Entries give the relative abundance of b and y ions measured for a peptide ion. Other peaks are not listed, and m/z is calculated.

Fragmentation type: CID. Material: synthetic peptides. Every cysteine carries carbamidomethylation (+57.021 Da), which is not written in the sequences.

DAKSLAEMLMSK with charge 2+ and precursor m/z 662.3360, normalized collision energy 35
```text
234.145 : 7 y2
315.166 : 6 b3
365.185 : 9 y3
402.198 : 11 b4
478.269 : 8 y4
480.247 : 3 b9^2
515.282 : 14 b5
545.767 : 1 b10^2
569.304 : 62 y10^2
586.320 : 10 b6
589.283 : 1 b11^2
604.823 : 89 y11^2
609.310 : 17 y5
715.362 : 6 b7
738.352 : 19 y6
809.390 : 49 y7
846.403 : 6 b8
922.474 : 41 y8
959.487 : 9 b9
1009.506 : 100 y9
1090.527 : 10 b10
1137.601 : 4 y10
1177.559 : 5 b11
```

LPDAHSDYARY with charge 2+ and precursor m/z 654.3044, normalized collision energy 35
```text
211.144 : 1 b2
326.171 : 7 b3
338.182 : 3 y2
397.208 : 6 b4
409.219 : 4 y3
456.204 : 15 y7^2
491.723 : 23 y8^2
534.267 : 15 b5
549.236 : 26 y9^2
563.767 : 23 b10^2
572.283 : 49 y4
597.762 : 100 y10^2
621.299 : 5 b6
687.310 : 13 y5
736.326 : 17 b7
774.342 : 48 y6
899.389 : 2 b8
911.401 : 30 y7
970.427 : 3 b9
982.438 : 14 y8
1097.465 : 14 y9
1194.517 : 2 y10
```

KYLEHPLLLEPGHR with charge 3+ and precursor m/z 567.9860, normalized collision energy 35
```text
175.119 : 5 y1
233.630 : 7 y4^2
312.178 : 1 y2
336.179 : 2 b5^2
354.693 : 1 y6^2
369.199 : 4 y3
384.706 : 4 b6^2
405.250 : 2 b3
411.235 : 4 y7^2
441.248 : 26 b7^2
466.252 : 72 y4
497.790 : 39 b8^2
516.303 : 30 y9^2
534.292 : 7 b4
554.332 : 22 b9^2
584.833 : 6 y10^2
595.295 : 21 y5
618.853 : 54 b10^2
649.354 : 6 y11^2
667.379 : 3 b11^2
671.351 : 27 b5
695.890 : 2 b12^2
705.896 : 23 y12^2
708.379 : 30 y6
764.420 : 5 b13^2
768.404 : 2 b6
787.428 : 100 y13^2
821.463 : 27 y7
881.488 : 4 b7
934.547 : 3 y8
994.572 : 3 b8
1031.600 : 5 y9
1236.699 : 1 b10
```

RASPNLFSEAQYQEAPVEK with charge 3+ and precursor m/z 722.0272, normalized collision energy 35
```text
276.155 : 2 y2
393.716 : 1 b7^2
472.277 : 64 y4
482.243 : 4 y8^2
501.754 : 2 b9^2
526.273 : 1 b5
537.272 : 8 b10^2
543.314 : 18 y5
546.272 : 2 y9^2
581.791 : 2 y10^2
601.302 : 7 b11^2
639.357 : 5 b6
672.356 : 10 y6
682.833 : 16 b12^2
689.828 : 2 y12^2
746.863 : 8 b13^2
763.362 : 1 y13^2
786.426 : 5 b7
800.415 : 10 y7
811.384 : 31 b14^2
846.902 : 100 b15^2
873.458 : 1 b8
944.963 : 10 b17^2
963.478 : 8 y8
1002.500 : 3 b9
1009.484 : 14 b18^2
1073.537 : 2 b10
1091.537 : 3 y9
1201.596 : 4 b11
```

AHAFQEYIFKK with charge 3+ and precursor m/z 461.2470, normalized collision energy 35
```text
147.113 : 4 y1
209.103 : 19 b2
211.642 : 1 y3^2
268.184 : 6 y4^2
275.208 : 4 y2
278.137 : 4 b5^2
280.140 : 6 b3
342.659 : 4 b6^2
349.715 : 27 y5^2
414.237 : 6 y6^2
422.276 : 35 y3
424.190 : 16 b7^2
427.209 : 9 b4
478.266 : 6 y7^2
480.732 : 10 b8^2
535.360 : 41 y4
551.800 : 17 y8^2
554.267 : 9 b9^2
555.267 : 18 b5
587.319 : 100 y9^2
618.314 : 6 b10^2
655.848 : 8 y10^2
684.310 : 30 b6
698.424 : 19 y5
827.466 : 7 y6
847.373 : 9 b7
955.525 : 1 y7
960.457 : 2 b8
1107.526 : 2 b9
```

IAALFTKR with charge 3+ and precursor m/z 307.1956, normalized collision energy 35
```text
175.119 : 3 y1
185.128 : 13 b2
276.169 : 1 y4^2
303.214 : 1 y2
332.711 : 3 y5^2
368.229 : 68 y6^2
369.250 : 28 b4
403.748 : 100 y7^2
404.262 : 42 y3
551.330 : 2 y4
```

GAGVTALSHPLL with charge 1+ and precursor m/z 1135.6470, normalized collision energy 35
```text
342.239 : 2 y3
479.298 : 5 y4
566.330 : 6 y5
570.325 : 3 b7
657.357 : 2 b8
679.414 : 5 y6
750.451 : 6 y7
794.416 : 100 b9
851.499 : 5 y8
891.468 : 7 b10
950.567 : 1 y9
1004.552 : 35 b11
1007.588 : 7 y10
```

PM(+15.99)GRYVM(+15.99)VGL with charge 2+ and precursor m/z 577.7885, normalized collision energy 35
```text
189.123 : 4 y2
245.095 : 8 b2
288.192 : 7 y3
302.117 : 1 b3
360.679 : 5 b6^2
427.234 : 2 y7^2
434.196 : 70 b7^2
435.227 : 7 y4
458.218 : 8 b4
483.730 : 67 b8^2
512.241 : 100 b9^2
529.262 : 4 y9^2
534.296 : 8 y5
621.281 : 7 b5
697.359 : 4 y6
720.350 : 16 b6
867.385 : 17 b7
910.482 : 10 y8
966.454 : 2 b8
1023.475 : 14 b9
1057.517 : 2 y9
```

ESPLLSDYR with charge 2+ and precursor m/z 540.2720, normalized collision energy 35
```text
175.119 : 2 y1
217.082 : 2 b2
338.182 : 100 y2
427.219 : 3 b4
432.235 : 95 y7^2
453.209 : 23 y3
475.751 : 2 y8^2
540.303 : 2 b5
627.335 : 2 b6
653.325 : 30 y5
742.362 : 5 b7
766.409 : 2 y6
863.462 : 13 y7
```

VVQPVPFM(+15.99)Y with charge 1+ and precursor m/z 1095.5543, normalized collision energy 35
```text
329.117 : 4 y2
476.185 : 2 y3
523.324 : 4 b5
573.238 : 100 y4
672.306 : 1 y5
767.445 : 3 b7
769.359 : 75 y6
897.417 : 15 y7
914.480 : 10 b8
```

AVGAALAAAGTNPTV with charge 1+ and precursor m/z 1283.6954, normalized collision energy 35
```text
483.293 : 4 b6
554.330 : 14 b7
588.299 : 1 y6
625.367 : 30 b8
659.336 : 29 y7
696.404 : 51 b9
730.373 : 20 y8
753.425 : 22 b10
801.410 : 11 y9
854.473 : 25 b11
914.494 : 7 y10
968.516 : 100 b12
985.531 : 3 y11
1065.569 : 7 b13
1113.590 : 11 y13
1166.616 : 14 b14
1212.658 : 3 y14
```

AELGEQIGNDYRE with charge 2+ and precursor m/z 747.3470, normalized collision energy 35
```text
304.162 : 20 y2
314.171 : 10 b3
371.193 : 6 b4
467.225 : 100 y3
497.733 : 2 y8^2
500.235 : 14 b5
562.254 : 4 y9^2
582.252 : 33 y4
590.765 : 2 y10^2
628.294 : 43 b6
647.307 : 100 y11^2
673.820 : 100 b12^2
696.295 : 43 y5
711.828 : 10 y12^2
753.316 : 96 y6
798.399 : 16 b8
866.400 : 90 y7
912.442 : 12 b9
994.459 : 53 y8
1027.469 : 41 b10
1123.501 : 14 y9
1180.523 : 43 y10
1190.532 : 16 b11
1293.607 : 10 y11
```

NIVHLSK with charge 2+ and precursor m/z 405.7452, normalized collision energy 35
```text
228.134 : 23 b2
234.145 : 3 y2
327.203 : 7 b3
347.229 : 5 y3
348.724 : 5 y6^2
464.262 : 3 b4
484.288 : 16 y4
577.346 : 4 b5
583.356 : 100 y5
664.378 : 3 b6
```